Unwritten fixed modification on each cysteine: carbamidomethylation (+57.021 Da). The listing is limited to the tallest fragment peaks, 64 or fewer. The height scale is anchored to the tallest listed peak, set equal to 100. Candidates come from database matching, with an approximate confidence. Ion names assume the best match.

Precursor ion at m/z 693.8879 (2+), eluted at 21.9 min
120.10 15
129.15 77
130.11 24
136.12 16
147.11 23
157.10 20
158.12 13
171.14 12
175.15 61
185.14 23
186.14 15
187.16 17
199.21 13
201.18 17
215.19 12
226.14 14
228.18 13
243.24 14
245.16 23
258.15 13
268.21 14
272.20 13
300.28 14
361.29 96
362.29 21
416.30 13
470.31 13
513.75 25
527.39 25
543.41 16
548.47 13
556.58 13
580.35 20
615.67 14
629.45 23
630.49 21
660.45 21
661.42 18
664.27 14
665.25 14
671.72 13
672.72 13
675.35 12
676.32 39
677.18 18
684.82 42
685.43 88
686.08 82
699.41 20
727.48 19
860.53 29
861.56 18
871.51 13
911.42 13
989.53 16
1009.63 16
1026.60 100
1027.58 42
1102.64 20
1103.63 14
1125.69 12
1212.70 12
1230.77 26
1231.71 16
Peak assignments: 129.15 a1+ | 157.10 y1-H2O+ | 175.15 y1+ | 245.16 y2-NH3+ | 268.21 b2-NH3+ | 361.29 y3+ | 362.29 y3+ iso1 | 527.39 b4+ | 580.35 b5-H2O+ | 660.45 y6+ | 684.82 parent-H2O++ | 727.48 b6+ | 860.53 y8+ | 861.56 y8+ iso1 | 989.53 y9+ | 1009.63 b9-NH3+ | 1026.60 b9+ | 1027.58 b9+ iso1 | 1102.64 y10+ | 1103.63 y10+ iso1 | 1125.69 b10+ | 1212.70 b11+ | 1230.77 y11+ | 1231.71 y11+ iso1
Sequence: RKLEAELADVSR
Confidence: 99%
Next best: nothing close
Modifications: none
Formula: C58H103N19O20
Calculated mass: 1385.7627 Da
Bonds covered: 8 of 11
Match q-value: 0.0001
Protein: Uncharacterized protein (A0A913XA20)
Observed mass: 1385.761 Da
Residues whose order the peaks leave open: A5-E6, L7-D9

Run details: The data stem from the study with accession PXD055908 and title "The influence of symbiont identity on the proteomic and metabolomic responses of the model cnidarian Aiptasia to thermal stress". The sample derives from Exaiptasia diaphana. Protein cleavage by trypsin. Fragmentation was carried out by HCD, with Orbitrap Fusion Lumos as the instrument. The fragment scans are low resolution (about ±0.5 m/z).